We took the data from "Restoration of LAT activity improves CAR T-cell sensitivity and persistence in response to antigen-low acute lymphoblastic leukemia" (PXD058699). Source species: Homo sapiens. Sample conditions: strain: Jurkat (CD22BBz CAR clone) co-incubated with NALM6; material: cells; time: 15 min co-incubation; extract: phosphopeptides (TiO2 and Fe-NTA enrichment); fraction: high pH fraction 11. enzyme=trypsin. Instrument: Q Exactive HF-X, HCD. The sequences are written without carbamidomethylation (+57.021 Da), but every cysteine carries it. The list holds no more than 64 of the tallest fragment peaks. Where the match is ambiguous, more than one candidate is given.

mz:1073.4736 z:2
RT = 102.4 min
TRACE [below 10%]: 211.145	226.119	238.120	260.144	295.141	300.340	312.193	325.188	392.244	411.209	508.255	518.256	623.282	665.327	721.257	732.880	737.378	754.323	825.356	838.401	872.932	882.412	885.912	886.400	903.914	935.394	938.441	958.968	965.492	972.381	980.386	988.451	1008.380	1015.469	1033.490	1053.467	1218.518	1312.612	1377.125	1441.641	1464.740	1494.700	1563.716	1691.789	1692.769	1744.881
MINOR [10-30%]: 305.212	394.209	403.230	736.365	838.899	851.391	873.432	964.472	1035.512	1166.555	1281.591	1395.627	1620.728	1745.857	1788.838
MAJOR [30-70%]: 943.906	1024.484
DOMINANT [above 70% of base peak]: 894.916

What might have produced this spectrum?
MKPAGS[+79.9663]VNDMALDAFDLDR
Assignment confidence: 0.99
Other contenders: nothing close

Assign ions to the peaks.
m/z 226.119: internal PAG
m/z 260.144: b2
m/z 403.230: y3
m/z 411.209: b4-NH3
m/z 518.256: y4
m/z 665.327: y5
m/z 736.365: y6
m/z 851.391: y7
m/z 882.412: b9-H3PO4
m/z 894.916: y17-H3PO4++
m/z 935.394: y17-NH3++
m/z 943.906: y17++
m/z 958.968: y18-H3PO4++
m/z 964.472: y8
m/z 980.386: b9
m/z 1024.484: parent-H3PO4++
m/z 1035.512: y9
m/z 1166.555: y10
m/z 1281.591: y11
m/z 1312.612: b13-H3PO4
m/z 1395.627: y12
m/z 1494.700: y13
m/z 1563.716: y14-H3PO4
m/z 1620.728: y15-H3PO4
m/z 1691.789: y16-H3PO4
m/z 1788.838: y17-H3PO4

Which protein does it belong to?
Ena/VASP-like protein (EVL, Q9UI08), residues 364 to 382.

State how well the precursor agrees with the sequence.
That is an error of +2.5 ppm, since the calculated m/z is 1073.4709.

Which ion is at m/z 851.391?
Ion y7 is the peak at m/z 851.391: the last 7 residues (DAFDLDR), charge 1+.